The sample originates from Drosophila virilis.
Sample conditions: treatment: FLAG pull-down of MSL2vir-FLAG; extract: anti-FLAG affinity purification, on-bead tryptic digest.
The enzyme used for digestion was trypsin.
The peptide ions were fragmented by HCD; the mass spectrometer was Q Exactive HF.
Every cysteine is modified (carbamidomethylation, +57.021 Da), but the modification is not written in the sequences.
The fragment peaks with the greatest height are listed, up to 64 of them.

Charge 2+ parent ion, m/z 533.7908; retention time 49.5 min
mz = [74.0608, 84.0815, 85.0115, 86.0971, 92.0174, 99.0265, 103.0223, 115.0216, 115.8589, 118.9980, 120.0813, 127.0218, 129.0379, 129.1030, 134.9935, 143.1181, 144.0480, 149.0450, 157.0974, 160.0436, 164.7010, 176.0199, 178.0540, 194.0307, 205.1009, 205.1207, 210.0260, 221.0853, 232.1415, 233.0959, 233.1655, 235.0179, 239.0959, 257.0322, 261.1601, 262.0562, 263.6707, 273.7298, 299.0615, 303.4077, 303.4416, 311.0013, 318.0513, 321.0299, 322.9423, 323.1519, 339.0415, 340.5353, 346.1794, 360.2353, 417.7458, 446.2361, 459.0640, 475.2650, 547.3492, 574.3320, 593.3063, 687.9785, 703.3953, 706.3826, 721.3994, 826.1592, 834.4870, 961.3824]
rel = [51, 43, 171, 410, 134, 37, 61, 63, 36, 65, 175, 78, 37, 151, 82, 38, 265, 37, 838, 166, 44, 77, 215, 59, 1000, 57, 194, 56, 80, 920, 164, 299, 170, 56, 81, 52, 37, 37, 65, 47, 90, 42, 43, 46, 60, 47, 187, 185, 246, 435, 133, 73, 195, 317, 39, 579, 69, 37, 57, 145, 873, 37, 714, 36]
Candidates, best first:
- TMLFVDGRK	very high
Mods: none
Mass error: +2.8 ppm
Intensity explained: 56%
Bond coverage: 5 of 8
Matched peaks:
74.0608: a1
84.0815: imm(K-NH3)
86.0971: imm(L/I)
120.0813: imm(F)
129.1030: y1-H2O
205.1009: a2
233.0959: b2
233.1655: internal-LF-CO
261.1601: internal-LF
346.1794: b3
360.2353: y3
417.7458: y7^2+
475.2650: y4
574.3320: y5
703.3953: y6-H2O
721.3994: y6
834.4870: y7